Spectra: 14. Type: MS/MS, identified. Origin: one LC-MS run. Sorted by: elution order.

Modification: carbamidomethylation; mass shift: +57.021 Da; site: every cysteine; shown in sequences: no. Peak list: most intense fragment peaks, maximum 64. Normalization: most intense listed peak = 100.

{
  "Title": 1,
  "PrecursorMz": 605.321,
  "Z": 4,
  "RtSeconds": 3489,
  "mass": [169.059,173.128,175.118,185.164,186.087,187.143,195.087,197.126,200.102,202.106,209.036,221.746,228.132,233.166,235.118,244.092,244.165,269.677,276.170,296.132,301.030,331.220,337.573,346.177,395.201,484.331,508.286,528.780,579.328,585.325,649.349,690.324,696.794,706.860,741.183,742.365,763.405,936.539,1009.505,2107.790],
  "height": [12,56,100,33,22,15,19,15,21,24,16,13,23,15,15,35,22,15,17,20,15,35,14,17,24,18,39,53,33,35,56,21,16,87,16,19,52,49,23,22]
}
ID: GHTVIAQGQIDQILNASPQDRR with an M+1 precursor - very strong, 99%
Molecular formula: C101H169N35O34
Calculated mass: 2416.2571 Da
Protein's organism: Nitrospira moscoviensis
Stretches of unproven order: G1-H2, Q7-Q9, L14-D20
Assigned peaks:
m/z 175.118: y(1)
m/z 331.220: y(2)
m/z 528.780: y(9)^2
m/z 585.325: y(10)^2
m/z 649.349: y(11)^2
m/z 706.860: y(12)^2
m/z 763.405: y(13)^2
m/z 195.087: b(2)
m/z 296.132: b(3)
m/z 395.201: b(4)
m/z 508.286: b(5)
m/z 579.328: b(6)
m/z 186.087: internal-QG
m/z 200.102: internal-AQ
m/z 228.132: internal-LN
m/z 244.092: internal-DQ

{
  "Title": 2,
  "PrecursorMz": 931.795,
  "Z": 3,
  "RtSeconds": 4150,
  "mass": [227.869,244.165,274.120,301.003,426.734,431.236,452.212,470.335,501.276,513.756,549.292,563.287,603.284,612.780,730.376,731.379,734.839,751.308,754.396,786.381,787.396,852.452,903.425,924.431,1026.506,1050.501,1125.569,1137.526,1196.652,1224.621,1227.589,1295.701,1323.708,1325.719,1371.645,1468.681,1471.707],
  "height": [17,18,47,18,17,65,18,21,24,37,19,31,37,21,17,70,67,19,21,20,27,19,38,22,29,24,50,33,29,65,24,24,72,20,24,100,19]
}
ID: LCPVGREDVVVVPFSSFGDKGDQGAR with an M+2 precursor - very strong, 99%
Molecular formula: C121H191N35O39S
Calculated mass: 2790.3759 Da
Protein's organism: Nitrospira moscoviensis
Stretches of unproven order: L1-C2, P3-V9, G18-D19, G21-D22, Q23-R26
Assigned peaks:
m/z 431.236: y(4)
m/z 603.284: y(6)
m/z 731.379: y(7)
m/z 903.425: y(9)
m/z 452.212: y(9)^2
m/z 1050.501: y(10)
m/z 1137.526: y(11)
m/z 612.780: y(12)^2
m/z 1371.645: y(13)
m/z 1468.681: y(14)
m/z 734.839: y(14)^2
m/z 274.120: b(2)
m/z 1026.506: b(9)
m/z 513.756: b(9)^2
m/z 1125.569: b(10)
m/z 563.287: b(10)^2
m/z 1224.621: b(11)
m/z 1323.708: b(12)
m/z 1196.652: a(11)

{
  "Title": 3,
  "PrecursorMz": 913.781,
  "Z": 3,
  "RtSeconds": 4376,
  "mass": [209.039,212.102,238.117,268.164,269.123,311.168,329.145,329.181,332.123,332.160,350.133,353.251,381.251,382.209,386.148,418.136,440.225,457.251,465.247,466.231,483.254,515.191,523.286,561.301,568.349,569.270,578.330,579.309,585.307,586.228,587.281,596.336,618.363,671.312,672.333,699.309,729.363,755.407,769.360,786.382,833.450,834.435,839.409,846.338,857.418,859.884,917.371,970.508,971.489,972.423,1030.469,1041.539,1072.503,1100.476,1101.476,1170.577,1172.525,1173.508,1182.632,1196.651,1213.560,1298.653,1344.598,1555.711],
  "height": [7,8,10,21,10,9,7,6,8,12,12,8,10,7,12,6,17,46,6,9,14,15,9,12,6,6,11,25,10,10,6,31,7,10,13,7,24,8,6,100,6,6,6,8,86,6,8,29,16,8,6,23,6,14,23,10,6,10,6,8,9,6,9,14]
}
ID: ITNPGLPSAPFSPCQEAIAGGSQPNAR with an M+2 precursor - very strong, 99%
Molecular formula: C117H185N35O39S
Calculated mass: 2736.3290 Da
Protein's organism: Nitrospira moscoviensis
Stretches of unproven order: I1-N3, P4-G5, P7-S12, P13-C14, P24-R27
Assigned peaks:
m/z 457.251: y(4)
m/z 585.307: y(5)
m/z 672.333: y(6)
m/z 729.363: y(7)
m/z 786.382: y(8)
m/z 857.418: y(9)
m/z 970.508: y(10)
m/z 1041.539: y(11)
m/z 1170.577: y(12)
m/z 1298.653: y(13)
m/z 1555.711: y(15)
m/z 329.181: b(3)
m/z 483.254: b(5)
m/z 596.336: b(6)
m/z 440.225: y(4)-NH3
m/z 769.360: y(8)-NH3
m/z 839.409: y(9)-H2O
m/z 311.168: b(3)-H2O
m/z 465.247: b(5)-H2O
m/z 466.231: b(5)-NH3
m/z 578.330: b(6)-H2O
m/z 579.309: b(6)-NH3
m/z 833.450: b(9)-H2O
m/z 834.435: b(9)-NH3
m/z 212.102: internal-NP
m/z 268.164: internal-PGL
m/z 269.123: internal-NPG
m/z 329.145: internal-QEA
m/z 332.160: internal-PFS
m/z 382.209: internal-NPGL
m/z 386.148: internal-PCQ
m/z 418.136: internal-CQE
m/z 515.191: internal-PCQE
m/z 523.286: internal-PGLPSA
m/z 586.228: internal-PCQEA
m/z 587.281: internal-PSAPFS
m/z 699.309: internal-PCQEAI

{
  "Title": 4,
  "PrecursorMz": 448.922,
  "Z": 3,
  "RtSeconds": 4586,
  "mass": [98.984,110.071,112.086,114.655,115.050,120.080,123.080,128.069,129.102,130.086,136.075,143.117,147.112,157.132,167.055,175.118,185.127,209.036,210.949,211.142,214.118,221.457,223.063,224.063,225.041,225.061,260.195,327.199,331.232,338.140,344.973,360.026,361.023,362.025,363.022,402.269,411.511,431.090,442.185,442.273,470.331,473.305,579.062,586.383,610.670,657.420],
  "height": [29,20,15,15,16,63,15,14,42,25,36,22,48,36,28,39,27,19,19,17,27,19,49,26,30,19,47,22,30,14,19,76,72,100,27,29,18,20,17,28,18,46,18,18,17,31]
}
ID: GGSDLSAVALAAALK with an M+1 precursor - very strong, 99%
Molecular formula: C58H102N16O20
Calculated mass: 1342.7456 Da
Protein's organism: Nitrospira moscoviensis
Stretches of unproven order: S3-V8
Assigned peaks:
m/z 147.112: y(1)
m/z 260.195: y(2)
m/z 331.232: y(3)
m/z 402.269: y(4)
m/z 473.305: y(5)
m/z 586.383: y(6)
m/z 657.420: y(7)
m/z 115.050: b(2)
m/z 129.102: y(1)-H2O
m/z 130.086: y(1)-NH3
m/z 214.118: internal-AAA
m/z 327.199: internal-ALAA

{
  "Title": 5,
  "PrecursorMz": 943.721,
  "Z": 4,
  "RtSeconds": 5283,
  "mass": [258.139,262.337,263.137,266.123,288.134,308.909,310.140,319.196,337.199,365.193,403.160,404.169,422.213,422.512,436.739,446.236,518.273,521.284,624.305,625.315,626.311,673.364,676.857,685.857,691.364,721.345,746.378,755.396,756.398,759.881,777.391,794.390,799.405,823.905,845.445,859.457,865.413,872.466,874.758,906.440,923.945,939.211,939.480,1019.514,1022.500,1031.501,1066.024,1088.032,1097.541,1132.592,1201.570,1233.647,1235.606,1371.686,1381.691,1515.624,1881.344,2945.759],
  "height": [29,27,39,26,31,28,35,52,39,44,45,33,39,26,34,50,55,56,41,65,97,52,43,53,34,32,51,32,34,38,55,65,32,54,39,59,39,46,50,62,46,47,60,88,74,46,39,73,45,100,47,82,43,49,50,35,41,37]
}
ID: AVGHGVTLHYFAQHQAETLNPEHTILESLEEATK with an M+1 precursor - very strong, 98%
Molecular formula: C167H256N46O54
Calculated mass: 3769.8700 Da
Protein's organism: Nitrospira moscoviensis
Stretches of unproven order: A1-H4, T7-H9, F11-Q13, A16-E17, T18-N20, P21-E22, S28-E31, A32-K34
Assigned peaks:
m/z 319.196: y(3)
m/z 777.391: y(7)
m/z 906.440: y(8)
m/z 1019.514: y(9)
m/z 1132.592: y(10)
m/z 1233.647: y(11)
m/z 685.857: y(12)^2
m/z 365.193: b(4)
m/z 422.213: b(5)
m/z 521.284: b(6)
m/z 872.466: b(9)
m/z 436.739: b(9)^2
m/z 518.273: b(10)^2
m/z 1381.691: b(13)
m/z 691.364: b(13)^2
m/z 759.881: b(14)^2
m/z 823.905: b(15)^2
m/z 923.945: b(17)^2
m/z 1088.032: b(20)^2
m/z 676.857: y(12)-H2O^2
m/z 1235.606: b(12)-H2O
m/z 1022.500: b(19)-NH3^2
m/z 939.211: p-NH3^4
m/z 266.123: internal-QH

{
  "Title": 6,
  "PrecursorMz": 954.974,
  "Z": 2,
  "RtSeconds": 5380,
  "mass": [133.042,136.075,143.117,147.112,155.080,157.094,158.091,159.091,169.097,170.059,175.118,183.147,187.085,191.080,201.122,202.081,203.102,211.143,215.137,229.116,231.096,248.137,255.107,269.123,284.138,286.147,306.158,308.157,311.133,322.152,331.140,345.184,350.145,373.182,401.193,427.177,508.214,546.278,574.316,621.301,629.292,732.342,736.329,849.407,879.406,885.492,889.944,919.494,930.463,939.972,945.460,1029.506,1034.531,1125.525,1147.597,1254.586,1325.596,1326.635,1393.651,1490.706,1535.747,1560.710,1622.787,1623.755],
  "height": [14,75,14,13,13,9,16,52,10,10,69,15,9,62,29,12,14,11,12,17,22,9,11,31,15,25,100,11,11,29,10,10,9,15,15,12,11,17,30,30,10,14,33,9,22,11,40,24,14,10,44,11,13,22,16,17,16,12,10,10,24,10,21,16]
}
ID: ERSPIAEFVFGEQWGR with an M+1 precursor - very strong, 99%
Molecular formula: C87H126N24O25
Calculated mass: 1906.9326 Da
Protein's organism: Nitrospira moscoviensis
Stretches of unproven order: P4-I5, G11-E12, W14-G15
Assigned peaks:
m/z 175.118: y(1)
m/z 546.278: y(4)
m/z 732.342: y(6)
m/z 879.406: y(7)
m/z 1125.525: y(9)
m/z 1254.586: y(10)
m/z 1325.596: y(11)
m/z 1535.747: y(13)
m/z 1622.787: y(14)
m/z 889.944: y(15)^2
m/z 286.147: b(2)
m/z 373.182: b(3)
m/z 930.463: b(8)
m/z 1490.706: b(13)
m/z 158.091: y(1)-NH3
m/z 401.193: y(3)-NH3
m/z 269.123: b(2)-NH3
m/z 345.184: a(3)
m/z 945.460: p-H2O^2
m/z 159.091: immonium W

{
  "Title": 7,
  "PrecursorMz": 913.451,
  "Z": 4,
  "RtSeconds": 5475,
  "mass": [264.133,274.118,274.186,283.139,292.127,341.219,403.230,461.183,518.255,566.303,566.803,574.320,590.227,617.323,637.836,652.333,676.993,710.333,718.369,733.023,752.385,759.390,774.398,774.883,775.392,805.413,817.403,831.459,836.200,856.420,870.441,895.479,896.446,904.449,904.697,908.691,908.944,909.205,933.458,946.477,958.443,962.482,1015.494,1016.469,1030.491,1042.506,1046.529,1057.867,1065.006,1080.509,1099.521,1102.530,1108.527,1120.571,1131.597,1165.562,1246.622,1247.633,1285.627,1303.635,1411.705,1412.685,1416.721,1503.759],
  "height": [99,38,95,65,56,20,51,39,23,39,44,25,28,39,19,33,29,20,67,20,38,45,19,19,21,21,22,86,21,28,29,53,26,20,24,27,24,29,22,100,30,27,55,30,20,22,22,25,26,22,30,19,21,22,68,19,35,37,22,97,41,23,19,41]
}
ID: QYWELLERPNVHYFGNVSIGN(+0.98)GKDLTVDEVR with an M+2 precursor - strong, 90%
Molecular formula: C164H246N44O51
Calculated mass: 3647.8009 Da
Protein's organism: Nitrospira moscoviensis
Stretches of unproven order: Q1-Y2, E4-E7, R8-H12, Y13-V17, G22-K23, V30-R31
Assigned peaks:
m/z 274.186: y(2)
m/z 403.230: y(3)
m/z 518.255: y(4)
m/z 617.323: y(5)
m/z 718.369: y(6)
m/z 831.459: y(7)
m/z 946.477: y(8)
m/z 1131.597: y(10)
m/z 566.303: y(10)^2
m/z 1246.622: y(11)
m/z 1303.635: y(12)
m/z 652.333: y(12)^2
m/z 1416.721: y(13)
m/z 1503.759: y(14)
m/z 752.385: y(14)^2
m/z 1042.506: y(19)^2
m/z 896.446: y(24)^3
m/z 1057.867: y(28)^3
m/z 292.127: b(2)
m/z 1285.627: y(12)-H2O
m/z 1102.530: y(20)-NH3^2
m/z 274.118: b(2)-H2O
m/z 461.183: b(3)-NH3
m/z 590.227: b(4)-NH3
m/z 1411.705: b(11)-NH3
m/z 774.398: b(12)-H2O^2
m/z 774.883: b(12)-NH3^2
m/z 856.420: b(13)-NH3^2
m/z 958.443: b(15)-NH3^2
m/z 1065.006: b(17)-NH3^2
m/z 1108.527: b(18)-NH3^2
m/z 264.133: a(2)
m/z 908.691: p-NH3^4
m/z 566.803: y(10)^2 13C
m/z 908.944: p-NH3^4 13C
m/z 1247.633: y(11) 13C

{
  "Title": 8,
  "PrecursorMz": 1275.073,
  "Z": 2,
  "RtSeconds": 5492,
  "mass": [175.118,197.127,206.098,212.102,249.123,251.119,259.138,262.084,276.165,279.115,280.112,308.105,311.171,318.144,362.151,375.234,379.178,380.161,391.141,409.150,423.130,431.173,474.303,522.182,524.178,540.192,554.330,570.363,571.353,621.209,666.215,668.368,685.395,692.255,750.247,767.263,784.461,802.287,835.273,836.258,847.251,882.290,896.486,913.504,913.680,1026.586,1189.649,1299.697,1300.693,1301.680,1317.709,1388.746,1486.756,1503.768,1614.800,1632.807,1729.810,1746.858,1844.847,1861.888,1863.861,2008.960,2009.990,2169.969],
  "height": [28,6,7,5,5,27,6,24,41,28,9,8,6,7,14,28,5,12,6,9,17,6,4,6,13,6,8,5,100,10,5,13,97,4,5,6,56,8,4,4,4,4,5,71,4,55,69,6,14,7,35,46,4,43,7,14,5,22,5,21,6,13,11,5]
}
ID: MFTCFDNEDAQYLEVNPVVTR with an M+1 precursor - very strong, 99%
Molecular formula: C111H166N28O37S2
Calculated mass: 2547.1410 Da
Protein's organism: Nitrospira moscoviensis
Stretches of unproven order: M1-F2
Assigned peaks:
m/z 175.118: y(1)
m/z 276.165: y(2)
m/z 375.234: y(3)
m/z 474.303: y(4)
m/z 571.353: y(5)
m/z 685.395: y(6)
m/z 784.461: y(7)
m/z 913.504: y(8)
m/z 1026.586: y(9)
m/z 1189.649: y(10)
m/z 1317.709: y(11)
m/z 1388.746: y(12)
m/z 1503.768: y(13)
m/z 1632.807: y(14)
m/z 1746.858: y(15)
m/z 1861.888: y(16)
m/z 2008.960: y(17)
m/z 279.115: b(2)
m/z 380.161: b(3)
m/z 540.192: b(4)
m/z 802.287: b(6)
m/z 259.138: y(2)-NH3
m/z 554.330: y(5)-NH3
m/z 668.368: y(6)-NH3
m/z 896.486: y(8)-NH3
m/z 1299.697: y(11)-H2O
m/z 1300.693: y(11)-NH3
m/z 1486.756: y(13)-NH3
m/z 1614.800: y(14)-H2O
m/z 1844.847: y(16)-NH3
m/z 362.151: b(3)-H2O
m/z 522.182: b(4)-H2O
m/z 251.119: a(2)
m/z 197.127: internal-PV
m/z 212.102: internal-NP
m/z 249.123: internal-FT
m/z 262.084: internal-TC
m/z 280.112: internal-CF-CO
m/z 308.105: internal-CF
m/z 311.171: internal-VNP
m/z 391.141: internal-FTC-H2O
m/z 409.150: internal-FTC
m/z 423.130: internal-CFD
m/z 524.178: internal-TCFD

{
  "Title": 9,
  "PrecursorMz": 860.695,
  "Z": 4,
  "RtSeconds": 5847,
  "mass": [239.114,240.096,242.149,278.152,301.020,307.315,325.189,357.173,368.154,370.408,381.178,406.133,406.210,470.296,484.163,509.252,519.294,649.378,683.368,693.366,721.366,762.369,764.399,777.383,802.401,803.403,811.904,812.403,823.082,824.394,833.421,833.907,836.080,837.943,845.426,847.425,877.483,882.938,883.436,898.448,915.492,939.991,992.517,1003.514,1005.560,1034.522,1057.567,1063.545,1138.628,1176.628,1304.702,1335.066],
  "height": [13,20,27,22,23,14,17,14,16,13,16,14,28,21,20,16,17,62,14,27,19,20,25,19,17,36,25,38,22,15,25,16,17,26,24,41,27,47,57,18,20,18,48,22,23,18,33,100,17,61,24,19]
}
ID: VLKESQDVGHAEETVAALQQQLADLDAQFKR with an M+2 precursor - strong, 85%
Molecular formula: C148H241N43O51
Calculated mass: 3436.7587 Da
Protein's organism: Nitrospira moscoviensis
Stretches of unproven order: V1-E4, S5-T14, L18-Q19, A27-R31
Assigned peaks:
m/z 649.378: y(5)
m/z 325.189: y(5)^2
m/z 764.399: y(6)
m/z 877.483: y(7)
m/z 992.517: y(8)
m/z 1063.545: y(9)
m/z 1176.628: y(10)
m/z 1304.702: y(11)
m/z 470.296: b(4)
m/z 762.369: b(14)^2
m/z 811.904: b(15)^2
m/z 847.425: b(16)^2
m/z 882.938: b(17)^2
m/z 1003.514: b(19)^2
m/z 803.403: b(15)-NH3^2
m/z 242.149: internal-LQ
m/z 812.403: b(15)^2 13C
m/z 883.436: b(17)^2 13C

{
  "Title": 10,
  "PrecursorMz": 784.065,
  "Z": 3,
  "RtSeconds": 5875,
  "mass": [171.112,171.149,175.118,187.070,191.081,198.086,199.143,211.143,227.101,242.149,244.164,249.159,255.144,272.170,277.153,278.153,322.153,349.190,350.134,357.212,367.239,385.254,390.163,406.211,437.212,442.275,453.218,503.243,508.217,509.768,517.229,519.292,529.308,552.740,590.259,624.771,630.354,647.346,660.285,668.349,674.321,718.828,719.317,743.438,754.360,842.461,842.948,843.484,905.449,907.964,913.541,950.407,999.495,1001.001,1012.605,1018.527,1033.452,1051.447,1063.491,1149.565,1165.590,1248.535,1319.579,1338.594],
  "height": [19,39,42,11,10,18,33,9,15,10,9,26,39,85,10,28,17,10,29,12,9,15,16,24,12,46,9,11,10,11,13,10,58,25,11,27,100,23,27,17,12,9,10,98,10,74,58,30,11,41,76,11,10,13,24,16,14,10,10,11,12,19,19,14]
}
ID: VVGTN(+0.98)GYEETAGSAVAVITSGIPR with an M+1 precursor - strong, 90%
Molecular formula: C101H165N27O37
Calculated mass: 2348.1860 Da
Protein's organism: Nitrospira moscoviensis
Stretches of unproven order: G3-T4, N5-E9, A11-A14, A16-V17
Assigned peaks:
m/z 175.118: y(1)
m/z 272.170: y(2)
m/z 385.254: y(3)
m/z 442.275: y(4)
m/z 529.308: y(5)
m/z 630.354: y(6)
m/z 743.438: y(7)
m/z 913.541: y(9)
m/z 1012.605: y(10)
m/z 199.143: b(2)
m/z 357.212: b(4)
m/z 950.407: b(9)
m/z 1051.447: b(10)
m/z 255.144: y(2)-NH3
m/z 1033.452: b(10)-H2O
m/z 1248.535: b(13)-H2O
m/z 1319.579: b(14)-H2O
m/z 171.149: a(2)
m/z 171.112: internal-AV
m/z 211.143: internal-IP
m/z 242.149: internal-AVA
m/z 350.134: internal-GYE

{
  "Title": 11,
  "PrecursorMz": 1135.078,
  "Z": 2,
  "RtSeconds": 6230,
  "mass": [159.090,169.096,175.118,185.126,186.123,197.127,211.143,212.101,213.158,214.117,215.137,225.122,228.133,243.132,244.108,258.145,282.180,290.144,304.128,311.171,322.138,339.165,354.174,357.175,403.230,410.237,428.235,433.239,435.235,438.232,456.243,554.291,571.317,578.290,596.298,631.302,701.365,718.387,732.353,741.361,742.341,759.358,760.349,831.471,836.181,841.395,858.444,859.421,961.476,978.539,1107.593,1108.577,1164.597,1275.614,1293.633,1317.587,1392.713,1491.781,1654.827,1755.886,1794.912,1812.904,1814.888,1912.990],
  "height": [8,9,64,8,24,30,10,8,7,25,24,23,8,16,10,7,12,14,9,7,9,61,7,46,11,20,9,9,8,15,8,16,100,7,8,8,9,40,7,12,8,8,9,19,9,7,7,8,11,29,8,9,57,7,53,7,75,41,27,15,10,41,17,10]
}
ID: EINVGTYVVEGEFLFPALDR with an M+1 precursor - very strong, 99%
Molecular formula: C105H158N24O32
Calculated mass: 2267.1474 Da
Protein's organism: Nitrospira moscoviensis
Stretches of unproven order: E1-I2
Assigned peaks:
m/z 175.118: y(1)
m/z 290.144: y(2)
m/z 403.230: y(3)
m/z 571.317: y(5)
m/z 718.387: y(6)
m/z 831.471: y(7)
m/z 978.539: y(8)
m/z 1107.593: y(9)
m/z 1164.597: y(10)
m/z 1293.633: y(11)
m/z 1392.713: y(12)
m/z 1491.781: y(13)
m/z 1654.827: y(14)
m/z 1755.886: y(15)
m/z 1812.904: y(16)
m/z 243.132: b(2)
m/z 357.175: b(3)
m/z 456.243: b(4)
m/z 1794.912: b(16)
m/z 554.291: y(5)-NH3
m/z 701.365: y(6)-NH3
m/z 1275.614: y(11)-H2O
m/z 225.122: b(2)-H2O
m/z 339.165: b(3)-H2O
m/z 438.232: b(4)-H2O
m/z 596.298: b(6)-H2O
m/z 759.358: b(7)-H2O
m/z 760.349: b(7)-NH3
m/z 858.444: b(8)-H2O
m/z 859.421: b(8)-NH3
m/z 215.137: a(2)
m/z 169.096: internal-PA
m/z 185.126: internal-AL
m/z 186.123: internal-NV-CO
m/z 214.117: internal-NV
m/z 228.133: internal-IN
m/z 258.145: internal-VGT
m/z 282.180: internal-PAL
m/z 304.128: internal-GTY-H2O
m/z 322.138: internal-GTY

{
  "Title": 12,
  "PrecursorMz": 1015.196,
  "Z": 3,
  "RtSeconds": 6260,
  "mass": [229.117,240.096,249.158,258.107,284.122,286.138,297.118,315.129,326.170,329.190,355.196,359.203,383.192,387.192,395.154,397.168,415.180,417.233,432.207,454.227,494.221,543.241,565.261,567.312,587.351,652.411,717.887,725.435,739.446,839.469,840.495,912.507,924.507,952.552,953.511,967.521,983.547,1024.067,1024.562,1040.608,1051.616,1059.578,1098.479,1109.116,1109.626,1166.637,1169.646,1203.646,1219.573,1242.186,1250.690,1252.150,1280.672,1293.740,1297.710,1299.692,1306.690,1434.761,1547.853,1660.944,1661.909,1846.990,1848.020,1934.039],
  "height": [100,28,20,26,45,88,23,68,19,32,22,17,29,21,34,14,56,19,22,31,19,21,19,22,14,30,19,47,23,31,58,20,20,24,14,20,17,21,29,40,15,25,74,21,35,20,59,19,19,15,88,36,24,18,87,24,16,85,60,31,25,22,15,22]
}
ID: DLGEQPADVALSWLLHQETVTSPIIGPR with an M+1 precursor - very strong, 99%
Molecular formula: C136H216N36O43
Calculated mass: 3041.5822 Da
Protein's organism: Nitrospira moscoviensis
Stretches of unproven order: D1-L2, P6-A7, T19-V20, P23-I25, G26-R28
Assigned peaks:
m/z 329.190: y(3)
m/z 652.411: y(6)
m/z 739.446: y(7)
m/z 840.495: y(8)
m/z 1040.608: y(10)
m/z 1169.646: y(11)
m/z 1297.710: y(12)
m/z 1434.761: y(13)
m/z 717.887: y(13)^2
m/z 1547.853: y(14)
m/z 1660.944: y(15)
m/z 1846.990: y(16)
m/z 1934.039: y(17)
m/z 967.521: y(17)^2
m/z 1024.067: y(18)^2
m/z 1059.578: y(19)^2
m/z 1109.116: y(20)^2
m/z 1166.637: y(21)^2
m/z 1250.690: y(23)^2
m/z 229.117: b(2)
m/z 286.138: b(3)
m/z 415.180: b(4)
m/z 543.241: b(5)
m/z 1280.672: y(12)-NH3
m/z 1242.186: y(23)-NH3^2
m/z 397.168: b(4)-H2O
m/z 240.096: internal-EQ-H2O
m/z 258.107: internal-EQ
m/z 284.122: internal-PAD
m/z 297.118: internal-GEQ-H2O
m/z 315.129: internal-GEQ
m/z 383.192: internal-PADV
m/z 454.227: internal-PADVA
m/z 567.312: internal-PADVAL
m/z 1024.562: y(18)^2 13C
m/z 1109.626: y(20)^2 13C

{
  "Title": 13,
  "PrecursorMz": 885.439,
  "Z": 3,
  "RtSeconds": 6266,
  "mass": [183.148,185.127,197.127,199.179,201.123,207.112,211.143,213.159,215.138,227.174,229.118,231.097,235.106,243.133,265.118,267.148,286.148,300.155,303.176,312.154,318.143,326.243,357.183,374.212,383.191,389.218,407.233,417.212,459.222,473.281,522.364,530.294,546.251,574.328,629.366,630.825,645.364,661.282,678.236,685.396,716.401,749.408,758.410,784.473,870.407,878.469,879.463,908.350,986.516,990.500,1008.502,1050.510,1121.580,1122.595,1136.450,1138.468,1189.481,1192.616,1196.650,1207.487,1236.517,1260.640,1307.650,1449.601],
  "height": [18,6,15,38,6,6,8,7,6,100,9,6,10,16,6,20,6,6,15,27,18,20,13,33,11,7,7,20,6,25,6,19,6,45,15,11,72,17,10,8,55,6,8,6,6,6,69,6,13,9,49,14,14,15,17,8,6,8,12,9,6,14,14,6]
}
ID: LLVPVDFSDCSLDALEYAATVAQR with an M+1 precursor - very strong, 99%
Molecular formula: C117H185N29O39S
Calculated mass: 2652.3105 Da
Protein's organism: Nitrospira moscoviensis
Stretches of unproven order: P4-V5, D6-D9, C10-L12, Q23-R24
Assigned peaks:
m/z 303.176: y(2)
m/z 374.212: y(3)
m/z 473.281: y(4)
m/z 574.328: y(5)
m/z 645.364: y(6)
m/z 716.401: y(7)
m/z 879.463: y(8)
m/z 1008.502: y(9)
m/z 1121.580: y(10)
m/z 1192.616: y(11)
m/z 1307.650: y(12)
m/z 227.174: b(2)
m/z 326.243: b(3)
m/z 522.364: b(5)
m/z 986.516: b(9)
m/z 286.148: y(2)-NH3
m/z 357.183: y(3)-NH3
m/z 990.500: y(9)-H2O
m/z 199.179: a(2)
m/z 185.127: internal-AL
m/z 197.127: internal-VP
m/z 201.123: internal-SL
m/z 207.112: internal-FS-CO
m/z 213.159: internal-LV
m/z 215.138: internal-LE-CO
m/z 229.118: internal-LD
m/z 235.106: internal-FS
m/z 243.133: internal-LE
m/z 300.155: internal-LDA
m/z 312.154: internal-PVD
m/z 459.222: internal-PVDF
m/z 546.251: internal-PVDFS
m/z 661.282: internal-PVDFSD

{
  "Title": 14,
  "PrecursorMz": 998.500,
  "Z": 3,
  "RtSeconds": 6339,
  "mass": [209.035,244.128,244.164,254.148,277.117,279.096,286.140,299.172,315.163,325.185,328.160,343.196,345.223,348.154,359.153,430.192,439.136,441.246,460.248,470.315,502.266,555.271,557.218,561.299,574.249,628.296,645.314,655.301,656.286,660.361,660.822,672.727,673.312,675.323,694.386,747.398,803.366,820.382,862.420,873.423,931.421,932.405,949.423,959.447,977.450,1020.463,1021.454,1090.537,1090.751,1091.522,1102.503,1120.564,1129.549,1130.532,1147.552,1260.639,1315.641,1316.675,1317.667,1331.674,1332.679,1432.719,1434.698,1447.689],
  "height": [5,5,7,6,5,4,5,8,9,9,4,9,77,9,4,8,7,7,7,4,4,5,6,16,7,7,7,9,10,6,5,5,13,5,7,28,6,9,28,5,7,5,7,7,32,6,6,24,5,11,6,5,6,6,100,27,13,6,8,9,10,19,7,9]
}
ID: SNLDSGVFEAVQAAGITALGLDDSVTDGIR with an M+2 precursor - very strong, 98%
Molecular formula: C127H207N35O48
Calculated mass: 2990.4833 Da
Protein's organism: Nitrospira moscoviensis
Stretches of unproven order: S1-L3, S5-G6, V11-I16, G28-R30
Assigned peaks:
m/z 345.223: y(3)
m/z 460.248: y(4)
m/z 561.299: y(5)
m/z 660.361: y(6)
m/z 747.398: y(7)
m/z 862.420: y(8)
m/z 977.450: y(9)
m/z 1090.537: y(10)
m/z 1147.552: y(11)
m/z 1260.639: y(12)
m/z 1331.674: y(13)
m/z 1432.719: y(14)
m/z 315.163: b(3)
m/z 430.192: b(4)
m/z 574.249: b(6)
m/z 673.312: b(7)
m/z 820.382: b(8)
m/z 949.423: b(9)
m/z 1020.463: b(10)
m/z 959.447: y(9)-H2O
m/z 1129.549: y(11)-H2O
m/z 1130.532: y(11)-NH3
m/z 557.218: b(6)-NH3
m/z 655.301: b(7)-H2O
m/z 656.286: b(7)-NH3
m/z 803.366: b(8)-NH3
m/z 931.421: b(9)-H2O
m/z 932.405: b(9)-NH3
m/z 1102.503: b(11)-NH3
m/z 645.314: a(7)
m/z 244.128: internal-SGV
m/z 277.117: internal-FE
m/z 286.140: internal-GLD
m/z 299.172: internal-AVQ
m/z 328.160: internal-QAAG
m/z 343.196: internal-AGIT
m/z 348.154: internal-FEA
m/z 359.153: internal-DSGV
m/z 1332.679: y(13) 13C

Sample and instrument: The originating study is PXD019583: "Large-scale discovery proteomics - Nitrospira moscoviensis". organism=Nitrospira moscoviensis. Experimental condition: run type: fraction series; strain: M-1; genome: NZ_CP011801.1; material: cells; medium: NOB mineral salts medium with nitrite; setting: membrane bioreactor, steady state; extract: soluble protein fraction, high pH reversed-phase fractionated; fraction: high pH fraction 6. Digestion: trypsin. Analysis was carried out on Q Exactive.